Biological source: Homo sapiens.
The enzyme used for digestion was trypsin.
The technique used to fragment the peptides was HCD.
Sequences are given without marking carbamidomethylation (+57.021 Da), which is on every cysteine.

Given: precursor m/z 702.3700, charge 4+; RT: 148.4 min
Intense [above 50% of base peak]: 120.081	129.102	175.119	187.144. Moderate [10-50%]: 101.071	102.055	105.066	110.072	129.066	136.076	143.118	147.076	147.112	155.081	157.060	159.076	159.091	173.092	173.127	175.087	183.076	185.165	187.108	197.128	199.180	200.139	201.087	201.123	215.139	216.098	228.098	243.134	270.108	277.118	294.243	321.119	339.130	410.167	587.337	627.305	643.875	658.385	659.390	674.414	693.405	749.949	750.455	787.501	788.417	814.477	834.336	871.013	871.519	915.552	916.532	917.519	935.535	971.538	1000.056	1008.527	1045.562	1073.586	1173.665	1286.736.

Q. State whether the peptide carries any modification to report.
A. None to report.

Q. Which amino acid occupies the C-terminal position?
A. R = arginine.

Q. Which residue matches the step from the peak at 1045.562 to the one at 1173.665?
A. It works out to 128.103, which fits lysine (K) (residue mass 128.095).

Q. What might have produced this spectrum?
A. EASSASQFEELEIVLKEKENELKR (0.99)

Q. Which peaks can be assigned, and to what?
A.
mz,ion
120.081,F immonium
175.119,y1
215.139,int. EL-CO
101.071,Q immonium
1073.586,y17++
1045.562,y8
173.092,a2
102.055,a1
935.535,y15++
216.098,int. SQ
1000.056,y16++
814.477,y13++
871.519,y14++ 13C
916.532,y7
183.076,b2-H2O
243.134,int. EL
277.118,int. FE
693.405,y11++
643.875,y10++
201.087,b2
1173.665,y9
1286.736,y10
750.455,y12++ 13C
159.076,int. AS
871.013,y14++
659.390,y5
587.337,y9++
788.417,y6
270.108,b3-H2O
749.949,y12++
200.139,y3-NH3++

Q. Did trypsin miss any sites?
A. The number of missed sites is 3: after K16, K18 and K23.

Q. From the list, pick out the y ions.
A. y1, y5, y6, y7, y8, y9, y10, y11, y12, y13, y14, y15, y16 and y17.